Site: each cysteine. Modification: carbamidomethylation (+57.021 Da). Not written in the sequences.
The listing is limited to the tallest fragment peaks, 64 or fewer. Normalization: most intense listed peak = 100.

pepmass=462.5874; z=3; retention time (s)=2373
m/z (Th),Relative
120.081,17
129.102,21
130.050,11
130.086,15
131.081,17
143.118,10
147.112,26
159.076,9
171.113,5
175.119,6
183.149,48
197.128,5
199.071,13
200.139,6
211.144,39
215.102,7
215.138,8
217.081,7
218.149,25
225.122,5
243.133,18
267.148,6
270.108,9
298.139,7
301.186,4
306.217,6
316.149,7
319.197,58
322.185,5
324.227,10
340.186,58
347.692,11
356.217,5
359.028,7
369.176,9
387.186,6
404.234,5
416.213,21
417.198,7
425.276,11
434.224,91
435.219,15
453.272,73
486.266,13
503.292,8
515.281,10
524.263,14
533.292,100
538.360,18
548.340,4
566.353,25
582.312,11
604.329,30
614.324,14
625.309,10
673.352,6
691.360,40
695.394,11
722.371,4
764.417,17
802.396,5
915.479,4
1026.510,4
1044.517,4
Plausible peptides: {"LPIQ[+0.9840]LESAVDTAK": 0.99}
Chemical formula: C61H104N14O22; Monoisotopic mass: 1384.7450 Da; Share of listed intensity explained: 84%; Bond coverage: 11 of 12; Protein match: Muscarinic acetylcholine receptor M3 (CHRM3, P20309)
Assignments: {"y1": 147.112, "y2": 218.149, "y3": 319.197, "y4": 434.224, "y5": 533.292, "y5++": 267.148, "y6": 604.329, "y7": 691.360, "b2": 211.144, "b3": 324.227, "b4": 453.272, "b5": 566.353, "b6": 695.394, "y1-H2O": 129.102, "y1-NH3": 130.086, "y2-H2O": 200.139, "y3-H2O": 301.186, "y4-H2O": 416.213, "y4-NH3": 417.198, "y5-H2O": 515.281, "y7-H2O": 673.352, "y8-H2O": 802.396, "y9-H2O": 915.479, "y10-H2O": 1044.517, "b3-H2O": 306.217, "b5-H2O": 548.340, "b7-H2O": 764.417, "a2": 183.149, "a4": 425.276, "a5": 538.360, "int. SA-CO": 131.081, "int. AV-CO": 143.118, "int. SA": 159.076, "int. AV": 171.113, "int. ES-H2O": 199.071, "int. VD": 215.102, "int. IQ[+0.9840]-CO": 215.138, "int. ES": 217.081, "int. IQ[+0.9840]": 243.133, "int. VDT-H2O": 298.139, "int. VDT": 316.149, "int. PIQ[+0.9840]": 340.186, "int. IQ[+0.9840]L": 356.217, "int. ESAV": 387.186, "int. PIQ[+0.9840]LE": 582.312}

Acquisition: Taxonomy: Homo sapiens. For digestion, trypsin was used. Fragmentation type: HCD.